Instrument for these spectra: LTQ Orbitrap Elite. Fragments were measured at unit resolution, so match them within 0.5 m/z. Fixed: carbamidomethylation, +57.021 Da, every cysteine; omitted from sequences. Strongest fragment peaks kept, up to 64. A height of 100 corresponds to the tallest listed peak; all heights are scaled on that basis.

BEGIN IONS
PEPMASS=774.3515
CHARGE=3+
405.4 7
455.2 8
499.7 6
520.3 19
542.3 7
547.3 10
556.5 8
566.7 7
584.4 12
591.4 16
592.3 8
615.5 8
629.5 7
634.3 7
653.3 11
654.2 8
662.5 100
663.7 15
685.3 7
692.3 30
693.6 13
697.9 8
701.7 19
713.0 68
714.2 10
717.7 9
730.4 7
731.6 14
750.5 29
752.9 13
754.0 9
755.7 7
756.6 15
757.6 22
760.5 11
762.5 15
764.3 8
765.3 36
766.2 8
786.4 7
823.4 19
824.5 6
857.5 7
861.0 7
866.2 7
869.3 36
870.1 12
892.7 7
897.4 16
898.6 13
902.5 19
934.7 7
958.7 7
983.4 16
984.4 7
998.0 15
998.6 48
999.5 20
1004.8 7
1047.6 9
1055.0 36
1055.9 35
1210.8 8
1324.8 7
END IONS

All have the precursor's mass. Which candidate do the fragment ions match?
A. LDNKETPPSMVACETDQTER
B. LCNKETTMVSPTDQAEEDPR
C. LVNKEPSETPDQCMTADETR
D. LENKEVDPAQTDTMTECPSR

LVNKEPSETPDQCMTADETR, candidate C.

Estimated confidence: high, 99%
Ions assigned: 405.4 = y3, 520.3 = y4, 591.4 = y5, 692.3 = y6, 823.4 = y7, 983.4 = y8, 662.5 = y11^2, 713.0 = y12^2, 869.3 = y15^2, 998.0 = y17^2, 1055.0 = y18^2, 455.2 = b4, 584.4 = b5, 897.4 = b8, 998.6 = b9, 592.3 = y5 13C, 824.5 = y7 13C, 984.4 = y8 13C, 999.5 = b9 13C